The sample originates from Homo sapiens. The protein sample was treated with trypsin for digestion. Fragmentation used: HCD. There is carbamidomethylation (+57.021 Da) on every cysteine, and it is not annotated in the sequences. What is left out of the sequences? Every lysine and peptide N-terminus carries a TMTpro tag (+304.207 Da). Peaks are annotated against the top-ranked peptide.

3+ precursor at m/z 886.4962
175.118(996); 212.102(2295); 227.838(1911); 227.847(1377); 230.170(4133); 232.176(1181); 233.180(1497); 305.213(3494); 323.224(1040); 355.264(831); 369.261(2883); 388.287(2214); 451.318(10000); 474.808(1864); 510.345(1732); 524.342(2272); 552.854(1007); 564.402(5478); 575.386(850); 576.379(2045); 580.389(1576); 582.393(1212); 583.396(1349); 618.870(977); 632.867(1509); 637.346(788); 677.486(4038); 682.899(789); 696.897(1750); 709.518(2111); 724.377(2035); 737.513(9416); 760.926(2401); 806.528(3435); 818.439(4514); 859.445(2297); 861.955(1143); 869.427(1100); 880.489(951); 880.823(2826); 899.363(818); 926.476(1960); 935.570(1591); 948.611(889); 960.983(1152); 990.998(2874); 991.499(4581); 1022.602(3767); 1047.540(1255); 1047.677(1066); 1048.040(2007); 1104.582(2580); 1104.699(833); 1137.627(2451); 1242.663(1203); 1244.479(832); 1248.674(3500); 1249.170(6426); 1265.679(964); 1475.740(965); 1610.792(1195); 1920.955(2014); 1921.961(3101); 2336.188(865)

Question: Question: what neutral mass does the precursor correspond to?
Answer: 2656.467 Da; that is (m/z − 1.00728) times 3.

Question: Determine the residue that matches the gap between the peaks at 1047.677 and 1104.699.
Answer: The distance between the peaks is 57.022, which fits the residue mass of glycine (G), 57.021.

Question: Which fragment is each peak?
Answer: 451.32 y1 | 564.40 y2 | 677.49 y3 | 806.53 y4 | 935.57 y5 | 1022.60 y6 | 1137.63 y7 | 1265.68 y8 | 1610.79 y11 | 1920.96 y14 | 960.98 y14 2+ | 737.51 b1 | 369.26 b1 2+ | 948.61 b3 | 474.81 b3 2+ | 1047.68 b4 | 524.34 b4 2+ | 1104.70 b5 | 552.85 b5 2+ | 632.87 b6 2+ | 696.90 b7 2+ | 760.93 b8 2+ | 818.44 b9 2+ | 861.96 b10 2+ | 926.48 b11 2+ | 991.00 b12 2+ | 1047.54 b13 2+ | 709.52 a1 | 880.49 parent-H2O 3+ | 880.82 parent-NH3 3+ | 212.10 PN internal | 305.21 tag ion | 991.50 b12 2+ 13C | 1048.04 b13 2+ 13C | 1921.96 y14 13C

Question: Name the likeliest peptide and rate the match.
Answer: KPNVGCQQDSEELLK (prob. 99%)

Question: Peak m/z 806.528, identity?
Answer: The ion observed at m/z 806.528 is y4. It represents the last 4 residues (ELLK), charge 1+.

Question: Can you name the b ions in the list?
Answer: b1, b3, b4, b5, b6, b7, b8, b9, b10, b11, b12 and b13.

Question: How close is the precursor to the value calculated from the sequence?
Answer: The calculated m/z comes out at 886.4965, for an error of -0.3 ppm.

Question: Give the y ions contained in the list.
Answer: y1, y2, y3, y4, y5, y6, y7, y8, y11 and y14.